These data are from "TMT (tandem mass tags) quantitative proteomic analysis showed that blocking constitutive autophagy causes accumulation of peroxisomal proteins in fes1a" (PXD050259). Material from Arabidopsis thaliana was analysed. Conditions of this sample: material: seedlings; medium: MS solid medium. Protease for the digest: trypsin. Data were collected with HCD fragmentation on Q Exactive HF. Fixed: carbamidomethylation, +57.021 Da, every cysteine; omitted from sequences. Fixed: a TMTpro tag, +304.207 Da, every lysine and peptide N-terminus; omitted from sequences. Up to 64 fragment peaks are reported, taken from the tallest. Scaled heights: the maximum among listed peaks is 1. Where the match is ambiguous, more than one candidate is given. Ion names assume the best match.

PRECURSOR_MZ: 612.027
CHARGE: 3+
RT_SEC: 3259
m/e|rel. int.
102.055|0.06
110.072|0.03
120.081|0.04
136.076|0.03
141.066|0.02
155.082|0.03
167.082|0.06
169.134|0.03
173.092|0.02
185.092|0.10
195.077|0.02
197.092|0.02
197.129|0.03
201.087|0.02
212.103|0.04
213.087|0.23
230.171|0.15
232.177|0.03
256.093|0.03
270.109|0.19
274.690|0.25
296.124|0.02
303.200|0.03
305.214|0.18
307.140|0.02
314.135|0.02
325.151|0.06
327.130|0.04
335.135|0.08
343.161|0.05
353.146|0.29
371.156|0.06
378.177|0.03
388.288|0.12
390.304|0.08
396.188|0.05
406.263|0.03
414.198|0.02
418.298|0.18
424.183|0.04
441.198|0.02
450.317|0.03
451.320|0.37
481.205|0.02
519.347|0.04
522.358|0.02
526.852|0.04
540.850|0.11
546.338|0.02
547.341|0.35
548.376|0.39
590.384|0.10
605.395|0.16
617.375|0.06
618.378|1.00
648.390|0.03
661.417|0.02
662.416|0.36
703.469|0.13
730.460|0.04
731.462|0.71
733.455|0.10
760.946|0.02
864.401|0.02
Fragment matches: 618.38 -> b(3), 731.46 -> b(4), 548.38 -> y(2), 451.32 -> y(1), 662.42 -> y(4), 547.34 -> b(2), 274.69 -> y(2)^2+, 213.09 -> int. PD, 270.11 -> int. PDG, 418.30 -> b(1), 305.21 -> tag ion, 605.40 -> y(3), 703.47 -> a(4), 733.46 -> y(5), 590.38 -> a(3), 185.09 -> int. PD-CO, 390.30 -> a(1), 371.16 -> int. PDGT, 102.06 -> immonium E, 519.35 -> a(2), 212.10 -> int. GGP, 155.08 -> int. GP, 303.20 -> y(3)^2+, 201.09 -> int. EA, 173.09 -> int. TA
Candidate peptides: {"IEAIPDGTAGGPK": "99%"}
Intensity explained: 74% | Backbone bonds with an ion: 9 of 12 | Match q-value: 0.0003 | Observed mass: 1833.059 Da | Order not fixed by the main ion series: P5-T8